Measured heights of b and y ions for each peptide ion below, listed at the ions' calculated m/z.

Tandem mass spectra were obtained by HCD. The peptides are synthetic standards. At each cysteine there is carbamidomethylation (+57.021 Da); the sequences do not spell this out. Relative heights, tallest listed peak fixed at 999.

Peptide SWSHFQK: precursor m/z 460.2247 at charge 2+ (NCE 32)
moz: 646.3307 y: 999 assignment: y(5)
moz: 422.2398 y: 370 assignment: y(3)
moz: 274.1186 y: 350 assignment: b(2)
moz: 559.2987 y: 210 assignment: y(4)
moz: 147.1128 y: 170 assignment: y(1)
moz: 275.1714 y: 110 assignment: y(2)
moz: 498.2096 y: 100 assignment: b(4)
moz: 416.7086 y: 90 assignment: y(6)++
moz: 645.2780 y: 80 assignment: b(5)
moz: 323.6690 y: 70 assignment: y(5)++
moz: 280.1530 y: 50 assignment: y(4)++
moz: 773.3365 y: 50 assignment: b(6)
moz: 832.4100 y: 50 assignment: y(6)

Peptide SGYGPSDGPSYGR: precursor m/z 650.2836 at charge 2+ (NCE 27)
moz: 468.2145 y: 999 assignment: y(9)++
moz: 496.7253 y: 929 assignment: y(10)++
moz: 636.3100 y: 599 assignment: y(6)
moz: 935.4218 y: 559 assignment: y(9)
moz: 992.4432 y: 529 assignment: y(10)
moz: 578.2569 y: 370 assignment: y(11)++
moz: 365.1456 y: 240 assignment: b(4)
moz: 579.2885 y: 230 assignment: y(5)
moz: 751.3369 y: 200 assignment: y(7)
moz: 308.1241 y: 190 assignment: b(3)
moz: 838.3690 y: 170 assignment: y(8)
moz: 232.1404 y: 160 assignment: y(2)
moz: 395.2037 y: 60 assignment: y(3)
moz: 606.7676 y: 60 assignment: y(12)++
moz: 664.2573 y: 60 assignment: b(7)
moz: 145.0608 y: 30 assignment: b(2)
moz: 175.1190 y: 30 assignment: y(1)
moz: 482.2358 y: 30 assignment: y(4)
moz: 462.1983 y: 20 assignment: b(5)
moz: 549.2303 y: 20 assignment: b(6)
moz: 1155.5065 y: 20 assignment: y(11)
moz: 721.2787 y: 10 assignment: b(8)
moz: 1068.4269 y: 10 assignment: b(11)

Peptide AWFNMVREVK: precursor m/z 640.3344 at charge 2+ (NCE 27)
moz: 1022.5452 y: 999 assignment: y(8)
moz: 258.1237 y: 879 assignment: b(2)
moz: 511.7762 y: 679 assignment: y(8)++
moz: 875.4767 y: 619 assignment: y(7)
moz: 1034.4877 y: 609 assignment: b(8)
moz: 147.1128 y: 460 assignment: y(1)
moz: 246.1812 y: 420 assignment: y(2)
moz: 1133.5560 y: 380 assignment: b(9)
moz: 604.8159 y: 290 assignment: y(9)++
moz: 761.4338 y: 230 assignment: y(6)
moz: 531.3250 y: 190 assignment: y(4)
moz: 630.3933 y: 190 assignment: y(5)
moz: 517.7474 y: 70 assignment: b(8)++
moz: 519.2350 y: 70 assignment: b(4)
moz: 405.1921 y: 50 assignment: b(3)

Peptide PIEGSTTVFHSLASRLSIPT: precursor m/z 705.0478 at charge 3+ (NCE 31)
moz: 217.1183 y: 999 assignment: y(2)
moz: 951.9996 y: 500 assignment: y(18)++
moz: 211.1441 y: 450 assignment: b(2)
moz: 892.4705 y: 220 assignment: b(17)++
moz: 1044.6047 y: 220 assignment: y(10)
moz: 340.1867 y: 180 assignment: b(3)
moz: 887.4783 y: 180 assignment: y(17)++
moz: 949.0125 y: 180 assignment: b(18)++
moz: 1008.5416 y: 160 assignment: y(19)++
moz: 957.5728 y: 110 assignment: y(9)
moz: 1181.6637 y: 110 assignment: y(11)
moz: 1328.7321 y: 100 assignment: y(12)
moz: 535.2693 y: 80 assignment: b(10)++
moz: 773.4516 y: 80 assignment: y(7)
moz: 591.3355 y: 70 assignment: y(11)++
moz: 578.7853 y: 60 assignment: b(11)++
moz: 120.0655 y: 50 assignment: y(1)
moz: 330.2024 y: 40 assignment: y(3)
moz: 397.2082 y: 40 assignment: b(4)
moz: 785.4039 y: 40 assignment: b(8)
moz: 664.8697 y: 30 assignment: y(12)++
moz: 686.3356 y: 30 assignment: b(7)
moz: 848.9545 y: 30 assignment: b(16)++
moz: 858.9676 y: 30 assignment: y(16)++
moz: 932.4724 y: 30 assignment: b(9)
moz: 484.2402 y: 20 assignment: b(5)
moz: 764.9277 y: 20 assignment: y(14)++
moz: 792.4125 y: 20 assignment: b(15)++
moz: 815.4516 y: 20 assignment: y(15)++
moz: 1427.8005 y: 10 assignment: y(13)

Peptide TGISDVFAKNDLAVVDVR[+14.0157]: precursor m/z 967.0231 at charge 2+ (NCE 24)
moz: 288.2030 y: 999 assignment: y(2)
moz: 1645.8431 y: 539 assignment: b(16)
moz: 1014.5579 y: 420 assignment: y(9)
moz: 1360.7583 y: 350 assignment: y(12)
moz: 1142.6528 y: 290 assignment: y(10)
moz: 730.4170 y: 240 assignment: y(13)++
moz: 1213.6899 y: 240 assignment: y(11)
moz: 831.4465 y: 180 assignment: y(15)++
moz: 573.2878 y: 170 assignment: b(6)
moz: 785.4880 y: 140 assignment: y(7)
moz: 720.3563 y: 120 assignment: b(7)
moz: 919.4883 y: 120 assignment: b(9)
moz: 189.1346 y: 70 assignment: y(1)
moz: 1148.5582 y: 70 assignment: b(11)
moz: 403.2299 y: 60 assignment: y(3)
moz: 502.2984 y: 60 assignment: y(4)
moz: 787.9305 y: 60 assignment: y(14)++
moz: 791.3934 y: 60 assignment: b(8)
moz: 900.5149 y: 60 assignment: y(8)
moz: 474.2195 y: 50 assignment: b(5)
moz: 1033.5312 y: 50 assignment: b(10)
moz: 601.3668 y: 40 assignment: y(5)
moz: 672.4039 y: 40 assignment: y(6)
moz: 1332.6794 y: 40 assignment: b(13)

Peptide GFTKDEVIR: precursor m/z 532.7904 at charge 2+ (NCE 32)
moz: 631.3409 y: 999 assignment: y(5)
moz: 860.4836 y: 500 assignment: y(7)
moz: 430.7455 y: 420 assignment: y(7)++
moz: 759.4359 y: 420 assignment: y(6)
moz: 516.3140 y: 320 assignment: y(4)
moz: 205.0972 y: 280 assignment: b(2)
moz: 175.1190 y: 250 assignment: y(1)
moz: 380.2216 y: 230 assignment: y(6)++
moz: 387.2714 y: 110 assignment: y(3)
moz: 504.2797 y: 110 assignment: y(8)++
moz: 306.1448 y: 80 assignment: b(3)
moz: 288.2030 y: 60 assignment: y(2)
moz: 549.2667 y: 40 assignment: b(5)
moz: 777.3777 y: 30 assignment: b(7)
moz: 678.3093 y: 20 assignment: b(6)
moz: 890.4618 y: 10 assignment: b(8)

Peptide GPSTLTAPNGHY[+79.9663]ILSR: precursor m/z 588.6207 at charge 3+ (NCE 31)
moz: 568.7661 y: 999 assignment: y(9)++
moz: 654.8085 y: 370 assignment: y(11)++
moz: 604.2846 y: 300 assignment: y(10)++
moz: 1136.5248 y: 240 assignment: y(9)
moz: 155.0815 y: 190 assignment: b(2)
moz: 711.3505 y: 180 assignment: y(12)++
moz: 805.3903 y: 120 assignment: y(14)++
moz: 761.8743 y: 110 assignment: y(13)++
moz: 731.3488 y: 90 assignment: y(5)
moz: 242.1135 y: 80 assignment: b(3)
moz: 925.4291 y: 80 assignment: y(7)
moz: 520.2397 y: 60 assignment: y(8)++
moz: 175.1190 y: 50 assignment: y(1)
moz: 434.7075 y: 50 assignment: y(6)++
moz: 463.2182 y: 50 assignment: y(7)++
moz: 262.1510 y: 40 assignment: y(2)
moz: 343.1612 y: 40 assignment: b(4)
moz: 375.2350 y: 40 assignment: y(3)
moz: 456.2453 y: 40 assignment: b(5)
moz: 868.4077 y: 40 assignment: y(6)
moz: 1039.4720 y: 40 assignment: y(8)
moz: 488.3191 y: 30 assignment: y(4)
moz: 1308.6096 y: 30 assignment: y(11)
moz: 1207.5619 y: 20 assignment: y(10)

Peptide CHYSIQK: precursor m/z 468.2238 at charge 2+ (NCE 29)
moz: 147.1128 y: 999 assignment: y(1)
moz: 298.0968 y: 629 assignment: b(2)
moz: 638.3508 y: 500 assignment: y(5)
moz: 461.1602 y: 280 assignment: b(3)
moz: 388.2085 y: 180 assignment: y(6)++
moz: 275.1714 y: 140 assignment: y(2)
moz: 548.1922 y: 120 assignment: b(4)
moz: 661.2762 y: 90 assignment: b(5)

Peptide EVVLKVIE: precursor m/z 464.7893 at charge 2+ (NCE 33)
moz: 148.0604 y: 999 assignment: y(1)
moz: 601.3920 y: 867 assignment: y(5)
moz: 488.3079 y: 773 assignment: y(4)
moz: 700.4603 y: 434 assignment: y(6)
moz: 229.1183 y: 396 assignment: b(2)
moz: 261.1445 y: 320 assignment: y(2)
moz: 668.4341 y: 113 assignment: b(6)
moz: 328.1867 y: 94 assignment: b(3)
moz: 360.2129 y: 75 assignment: y(3)
moz: 350.7338 y: 38 assignment: y(6)++
moz: 441.2708 y: 38 assignment: b(4)
moz: 569.3657 y: 38 assignment: b(5)
moz: 781.5182 y: 38 assignment: b(7)

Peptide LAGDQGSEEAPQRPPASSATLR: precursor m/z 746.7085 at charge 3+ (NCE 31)
moz: 877.4450 y: 999 assignment: y(17)++
moz: 640.8571 y: 699 assignment: y(12)++
moz: 1027.4985 y: 589 assignment: y(20)++
moz: 676.3757 y: 460 assignment: y(13)++
moz: 848.9343 y: 410 assignment: y(16)++
moz: 941.4743 y: 370 assignment: y(18)++
moz: 740.8970 y: 320 assignment: y(14)++
moz: 185.1284 y: 250 assignment: b(2)
moz: 805.4183 y: 250 assignment: y(15)++
moz: 899.4945 y: 190 assignment: y(9)
moz: 1063.0171 y: 180 assignment: y(21)++
moz: 998.9878 y: 110 assignment: y(19)++
moz: 175.1190 y: 100 assignment: y(1)
moz: 357.1768 y: 100 assignment: b(4)
moz: 242.1499 y: 70 assignment: b(3)
moz: 528.3015 y: 60 assignment: y(10)++
moz: 450.2509 y: 30 assignment: y(9)++
moz: 485.2354 y: 30 assignment: b(5)
moz: 592.3307 y: 20 assignment: y(11)++
moz: 802.4418 y: 10 assignment: y(8)
moz: 887.3741 y: 10 assignment: b(9)

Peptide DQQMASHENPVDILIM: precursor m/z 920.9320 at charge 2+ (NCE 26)
moz: 676.7804 y: 999 assignment: b(12)++
moz: 733.3224 y: 509 assignment: b(13)++
moz: 789.8645 y: 200 assignment: b(14)++
moz: 1041.4054 y: 120 assignment: b(9)
moz: 263.1424 y: 90 assignment: y(2)
moz: 619.2670 y: 70 assignment: b(11)++
moz: 1352.5536 y: 50 assignment: b(12)
moz: 569.7327 y: 40 assignment: b(10)++
moz: 846.4065 y: 40 assignment: b(15)++
moz: 1465.6376 y: 30 assignment: b(13)
moz: 244.0928 y: 20 assignment: b(2)
moz: 372.1514 y: 20 assignment: b(3)
moz: 376.2264 y: 20 assignment: y(3)
moz: 521.2064 y: 20 assignment: b(9)++
moz: 1237.5266 y: 20 assignment: b(11)
moz: 150.0583 y: 10 assignment: y(1)
moz: 503.1919 y: 10 assignment: b(4)
moz: 800.4586 y: 10 assignment: y(7)
moz: 927.3625 y: 10 assignment: b(8)
moz: 1578.7217 y: 10 assignment: b(14)

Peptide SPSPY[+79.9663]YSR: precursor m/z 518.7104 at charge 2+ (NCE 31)
moz: 383.1520 y: 999 assignment: y(5)++
moz: 765.2968 y: 999 assignment: y(5)
moz: 852.3287 y: 599 assignment: y(6)
moz: 185.0921 y: 400 assignment: b(2)
moz: 426.6680 y: 330 assignment: y(6)++
moz: 475.1944 y: 320 assignment: y(7)++
moz: 272.1241 y: 140 assignment: b(3)
moz: 668.2440 y: 140 assignment: y(4)
moz: 425.2143 y: 70 assignment: y(3)
moz: 175.1190 y: 40 assignment: y(1)
moz: 862.3019 y: 40 assignment: b(7)
moz: 262.1510 y: 30 assignment: y(2)
moz: 949.3815 y: 30 assignment: y(7)

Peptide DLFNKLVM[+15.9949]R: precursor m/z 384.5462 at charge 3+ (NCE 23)
moz: 462.2602 y: 999 assignment: y(7)++
moz: 388.7260 y: 200 assignment: y(6)++
moz: 229.1183 y: 90 assignment: b(2)
moz: 421.2228 y: 80 assignment: y(3)
moz: 534.3068 y: 80 assignment: y(4)
moz: 331.7045 y: 50 assignment: y(5)++
moz: 662.4018 y: 50 assignment: y(5)
moz: 322.1544 y: 40 assignment: y(2)
moz: 175.1190 y: 20 assignment: y(1)
moz: 518.8022 y: 20 assignment: y(8)++

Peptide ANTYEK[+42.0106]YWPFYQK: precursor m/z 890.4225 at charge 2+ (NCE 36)
moz: 682.3559 y: 999 assignment: y(5)
moz: 438.2347 y: 350 assignment: y(3)
moz: 186.0873 y: 270 assignment: b(2)
moz: 868.4352 y: 270 assignment: y(6)
moz: 287.1350 y: 220 assignment: b(3)
moz: 275.1714 y: 160 assignment: y(2)
moz: 585.3031 y: 110 assignment: y(4)
moz: 1031.4985 y: 90 assignment: y(7)
moz: 147.1128 y: 70 assignment: y(1)
moz: 1201.6040 y: 60 assignment: y(8)
moz: 1330.6466 y: 30 assignment: y(9)
moz: 450.1983 y: 10 assignment: b(4)
moz: 579.2409 y: 10 assignment: b(5)